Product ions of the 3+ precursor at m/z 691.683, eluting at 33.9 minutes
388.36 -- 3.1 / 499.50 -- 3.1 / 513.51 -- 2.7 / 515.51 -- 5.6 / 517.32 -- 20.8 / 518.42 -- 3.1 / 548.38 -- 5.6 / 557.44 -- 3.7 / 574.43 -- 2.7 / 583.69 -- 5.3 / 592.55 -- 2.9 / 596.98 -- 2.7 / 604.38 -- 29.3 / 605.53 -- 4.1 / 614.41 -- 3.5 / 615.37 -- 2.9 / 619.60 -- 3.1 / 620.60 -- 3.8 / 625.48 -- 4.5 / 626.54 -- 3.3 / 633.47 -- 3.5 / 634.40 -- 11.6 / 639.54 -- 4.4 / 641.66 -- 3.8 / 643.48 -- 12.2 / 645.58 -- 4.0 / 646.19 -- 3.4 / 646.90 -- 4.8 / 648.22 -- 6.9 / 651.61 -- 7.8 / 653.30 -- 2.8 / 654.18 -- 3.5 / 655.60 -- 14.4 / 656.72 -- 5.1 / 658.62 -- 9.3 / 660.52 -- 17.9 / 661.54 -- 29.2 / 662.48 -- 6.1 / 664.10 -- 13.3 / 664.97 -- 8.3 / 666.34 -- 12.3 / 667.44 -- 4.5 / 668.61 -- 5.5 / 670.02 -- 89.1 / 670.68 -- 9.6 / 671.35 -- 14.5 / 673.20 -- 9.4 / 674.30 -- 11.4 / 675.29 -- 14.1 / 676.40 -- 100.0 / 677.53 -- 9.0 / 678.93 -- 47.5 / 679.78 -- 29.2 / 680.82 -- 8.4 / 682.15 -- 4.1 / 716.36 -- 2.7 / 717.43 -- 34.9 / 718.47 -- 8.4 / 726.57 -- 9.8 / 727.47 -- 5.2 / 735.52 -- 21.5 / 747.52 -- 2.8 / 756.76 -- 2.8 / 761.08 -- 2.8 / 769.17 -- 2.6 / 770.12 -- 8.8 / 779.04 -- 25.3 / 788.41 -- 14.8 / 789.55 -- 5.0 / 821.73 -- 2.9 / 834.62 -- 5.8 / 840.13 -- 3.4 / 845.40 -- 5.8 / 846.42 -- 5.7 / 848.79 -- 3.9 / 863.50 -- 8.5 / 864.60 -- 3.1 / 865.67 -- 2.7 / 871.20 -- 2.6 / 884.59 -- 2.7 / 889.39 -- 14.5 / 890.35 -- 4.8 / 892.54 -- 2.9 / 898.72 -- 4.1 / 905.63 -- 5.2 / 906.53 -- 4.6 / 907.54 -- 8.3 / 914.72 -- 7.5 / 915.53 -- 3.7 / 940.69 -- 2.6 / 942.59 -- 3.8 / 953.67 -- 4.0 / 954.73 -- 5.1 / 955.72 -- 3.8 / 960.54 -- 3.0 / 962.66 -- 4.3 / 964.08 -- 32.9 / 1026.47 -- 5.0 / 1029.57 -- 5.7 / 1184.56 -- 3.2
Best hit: (+57.02)-GGKWETFYSATALSEQLK
Estimated confidence: possible
Competing matches: GGK(+57.02)WETFYSATALSEQLK (unlikely); GGKWE(+57.02)TFYSATALSEQLK (unlikely)
The peaks do not settle the modification site.
Neutral mass: 2072.027 Da
Fragment assignments under the best match:
- 388.36: y3
- 517.32: y4
- 604.38: y5
- 717.43: y6
- 788.41: y7
- 889.39: y8
- 960.54: y9
- 716.36: b6
- 863.50: b7
- 1026.47: b8
- 1184.56: b10
- 643.48: b11(2+)
- 678.93: b12(2+)
- 735.52: b13(2+)
- 779.04: b14(2+)
- 907.54: b16(2+)
- 964.08: b17(2+)
- 845.40: b7-18
- 634.40: b11-18(2+)
- 670.02: b12-18(2+)
- 726.57: b13-18(2+)
- 770.12: b14-18(2+)
- 518.42: y4 isotope
- 605.53: y5 isotope
- 718.47: y6 isotope
- 789.55: y7 isotope
- 864.60: b7 isotope
- 890.35: y8 isotope

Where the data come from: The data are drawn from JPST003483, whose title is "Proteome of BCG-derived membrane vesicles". The origin of the sample is Mycobacterium tuberculosis variant bovis BCG. The sample: strain: BCG; material: membrane vesicles; extract: SDS-PAGE in-gel tryptic digest. Proteins were proteolysed with trypsin. Instrument | LTQ Orbitrap Velos Pro. The fragment scans are low resolution (about ±0.5 m/z).